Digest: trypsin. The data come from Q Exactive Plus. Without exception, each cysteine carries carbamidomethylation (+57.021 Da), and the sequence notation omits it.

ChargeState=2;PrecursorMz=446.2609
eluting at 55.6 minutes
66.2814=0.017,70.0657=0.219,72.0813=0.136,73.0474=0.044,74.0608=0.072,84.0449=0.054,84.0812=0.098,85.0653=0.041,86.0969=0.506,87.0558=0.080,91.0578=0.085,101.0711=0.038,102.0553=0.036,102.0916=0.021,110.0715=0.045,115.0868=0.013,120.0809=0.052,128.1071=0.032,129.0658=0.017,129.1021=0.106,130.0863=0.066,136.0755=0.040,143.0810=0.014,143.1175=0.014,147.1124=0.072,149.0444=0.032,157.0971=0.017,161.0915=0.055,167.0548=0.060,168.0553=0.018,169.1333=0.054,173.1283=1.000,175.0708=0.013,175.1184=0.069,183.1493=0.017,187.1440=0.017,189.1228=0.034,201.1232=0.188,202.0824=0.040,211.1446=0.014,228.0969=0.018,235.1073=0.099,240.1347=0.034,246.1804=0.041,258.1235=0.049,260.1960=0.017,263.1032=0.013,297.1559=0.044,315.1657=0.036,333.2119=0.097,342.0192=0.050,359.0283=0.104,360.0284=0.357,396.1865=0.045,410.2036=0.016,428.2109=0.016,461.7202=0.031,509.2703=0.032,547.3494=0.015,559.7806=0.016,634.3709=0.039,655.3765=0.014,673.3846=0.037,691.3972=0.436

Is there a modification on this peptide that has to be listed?
Modifications to report: none.

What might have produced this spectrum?
SLGSTISVK
Estimated confidence: 0.99

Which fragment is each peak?
173.13 a2; 86.10 Imm-L/I; 691.40 y7; 201.12 b2; 72.08 Imm-V; 129.10 y1-H2O; 84.08 Imm-K-NH3; 333.21 y3; 74.06 Imm-T; 147.11 y1; 130.09 y1-NH3; 246.18 y2; 634.37 y6; 673.38 y7-H2O; 240.13 b3-H2O; 428.21 b5-H2O